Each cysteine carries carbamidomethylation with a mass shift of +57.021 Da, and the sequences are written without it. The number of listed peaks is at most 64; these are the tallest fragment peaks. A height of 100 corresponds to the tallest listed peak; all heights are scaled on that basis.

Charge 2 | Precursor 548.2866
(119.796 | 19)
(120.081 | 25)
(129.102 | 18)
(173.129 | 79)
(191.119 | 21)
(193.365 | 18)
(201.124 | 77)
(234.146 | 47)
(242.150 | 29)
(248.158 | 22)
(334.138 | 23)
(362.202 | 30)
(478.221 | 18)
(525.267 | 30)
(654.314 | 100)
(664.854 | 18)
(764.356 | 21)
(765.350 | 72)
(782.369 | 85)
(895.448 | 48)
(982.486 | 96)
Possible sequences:
1. LSLQEYQSK (near certain, 99%)
Theoretical neutral mass: 1094.5608 Da | Mass error: -2.0 ppm | Explained intensity: 82% | Bonds covered: 7 of 8 | Observed mass: 1094.559 Da
Fragment assignments: y5 at 654.314, y8 at 982.486, y6 at 782.369, a2 at 173.129, b2 at 201.124, y6-NH3 at 765.350, y7 at 895.448, y2 at 234.146, y4 at 525.267, y3 at 362.202, internal LQ at 242.150, y6-H2O at 764.356, y1-H2O at 129.102

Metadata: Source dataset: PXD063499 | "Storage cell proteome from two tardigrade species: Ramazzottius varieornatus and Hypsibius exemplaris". Species listed for the study: Ramazzottius varieornatus and Hypsibius exemplaris. The sample: material: storage cells; treatment: starved 48 h. enzyme=trypsin. MS instrument: Orbitrap Exploris 480 | fragmentation: HCD.